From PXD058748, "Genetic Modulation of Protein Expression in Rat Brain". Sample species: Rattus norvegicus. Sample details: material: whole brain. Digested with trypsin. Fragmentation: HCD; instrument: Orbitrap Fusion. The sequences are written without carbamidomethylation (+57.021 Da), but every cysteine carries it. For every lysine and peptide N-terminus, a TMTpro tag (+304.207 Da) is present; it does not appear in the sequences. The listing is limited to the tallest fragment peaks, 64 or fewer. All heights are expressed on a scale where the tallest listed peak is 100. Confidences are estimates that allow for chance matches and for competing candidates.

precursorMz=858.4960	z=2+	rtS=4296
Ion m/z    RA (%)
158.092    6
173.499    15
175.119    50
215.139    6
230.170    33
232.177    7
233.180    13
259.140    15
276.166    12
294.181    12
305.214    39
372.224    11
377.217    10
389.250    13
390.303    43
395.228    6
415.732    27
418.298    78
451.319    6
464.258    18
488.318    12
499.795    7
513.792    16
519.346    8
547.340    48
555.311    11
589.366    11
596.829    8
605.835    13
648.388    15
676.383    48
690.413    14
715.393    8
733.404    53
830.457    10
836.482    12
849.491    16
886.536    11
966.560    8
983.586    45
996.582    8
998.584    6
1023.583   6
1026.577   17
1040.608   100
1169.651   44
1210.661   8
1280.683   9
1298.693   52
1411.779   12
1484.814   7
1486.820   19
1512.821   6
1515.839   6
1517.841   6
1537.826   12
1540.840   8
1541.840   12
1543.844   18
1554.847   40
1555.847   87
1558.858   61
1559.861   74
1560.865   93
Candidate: LEEGPPVTTVLTR
Certainty: confident
Modified residues: only the fixed ones
Calculated monoisotopic mass: 1714.9790 Da
Mass error: -0.9 ppm
Share of listed intensity explained: 56%
Cleavages seen: 11 of 12
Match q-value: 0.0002
Measured neutral mass: 1714.977 Da
Identified fragments: 175.12 (y1) | 276.17 (y2) | 389.25 (y3) | 488.32 (y4) | 589.37 (y5) | 690.41 (y6) | 886.54 (y8) | 983.59 (y9) | 1040.61 (y10) | 1169.65 (y11) | 1298.69 (y12) | 418.30 (b1) | 547.34 (b2) | 676.38 (b3) | 733.40 (b4) | 830.46 (b5) | 1026.58 (b7) | 158.09 (y1-NH3) | 259.14 (y2-NH3) | 372.22 (y3-NH3) | 966.56 (y9-NH3) | 1023.58 (y10-NH3) | 1280.68 (y12-H2O) | 715.39 (b4-H2O) | 1210.66 (b9-H2O) | 390.30 (a1) | 519.35 (a2) | 648.39 (a3) | 998.58 (a7) | 849.49 (parent-H2O²⁺) | 215.14 (int. LT) | 294.18 (int. PPV) | 395.23 (int. PPVT) | 305.21 (intact tag)